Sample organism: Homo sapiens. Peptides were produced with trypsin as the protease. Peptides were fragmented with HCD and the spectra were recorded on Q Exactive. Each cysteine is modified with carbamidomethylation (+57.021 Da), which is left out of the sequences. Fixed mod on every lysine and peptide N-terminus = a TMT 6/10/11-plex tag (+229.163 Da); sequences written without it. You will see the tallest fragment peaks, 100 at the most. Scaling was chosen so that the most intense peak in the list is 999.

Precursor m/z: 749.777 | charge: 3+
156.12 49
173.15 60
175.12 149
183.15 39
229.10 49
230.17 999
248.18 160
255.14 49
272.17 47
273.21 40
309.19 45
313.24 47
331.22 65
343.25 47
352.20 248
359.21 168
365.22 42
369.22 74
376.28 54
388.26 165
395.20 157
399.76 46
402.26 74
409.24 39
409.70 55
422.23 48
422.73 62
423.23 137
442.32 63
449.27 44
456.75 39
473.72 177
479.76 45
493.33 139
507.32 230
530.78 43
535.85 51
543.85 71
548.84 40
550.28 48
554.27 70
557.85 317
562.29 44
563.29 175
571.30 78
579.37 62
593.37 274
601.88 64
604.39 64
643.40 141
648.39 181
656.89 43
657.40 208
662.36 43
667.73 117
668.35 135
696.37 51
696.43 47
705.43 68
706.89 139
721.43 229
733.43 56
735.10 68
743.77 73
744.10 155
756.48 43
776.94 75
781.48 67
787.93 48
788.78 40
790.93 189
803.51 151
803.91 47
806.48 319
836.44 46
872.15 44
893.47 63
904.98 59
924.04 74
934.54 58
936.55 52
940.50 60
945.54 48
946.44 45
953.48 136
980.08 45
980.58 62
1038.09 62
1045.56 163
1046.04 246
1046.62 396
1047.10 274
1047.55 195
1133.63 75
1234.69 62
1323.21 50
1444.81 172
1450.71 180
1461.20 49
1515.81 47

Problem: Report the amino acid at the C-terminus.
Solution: D = aspartate.

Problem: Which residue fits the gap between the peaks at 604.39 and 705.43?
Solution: Gap: 101.04 | Match: threonine (T) | Residue mass: 101.05

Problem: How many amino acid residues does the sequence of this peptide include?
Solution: Residue count: 14.

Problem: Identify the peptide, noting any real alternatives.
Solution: ESKPLTAQQTTKLD
P(correct): 99%

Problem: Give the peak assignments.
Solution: tag ion = 230.17, y5 = 806.48, b6^2 = 557.85, b7^2 = 593.37, b5^2 = 507.32, b9^2 = 721.43, b8^2 = 657.40, b8-H2O^2 = 648.39, y11 = 1444.81, b1 = 359.21, p-NH3^3 = 744.10, b3 = 803.51, y8 = 1133.63, b3^2 = 402.26, p-H2O^3 = 743.77, y4 = 705.43, a1 = 331.22, y3 = 604.39, y9 = 1234.69, y6 = 934.54, y13-NH3^2 = 936.55, b6-H2O^2 = 548.84

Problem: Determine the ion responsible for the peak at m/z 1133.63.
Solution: The annotation at m/z 1133.63 is y8, which stands for the last 8 residues (AQQTTKLD), charge 1+.

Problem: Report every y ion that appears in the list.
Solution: y3, y4, y5, y6, y8, y9 and y11.

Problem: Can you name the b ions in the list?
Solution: b1, b3, b5, b6, b7, b8 and b9.

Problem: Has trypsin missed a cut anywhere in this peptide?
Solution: Count: 1. Location: after K12.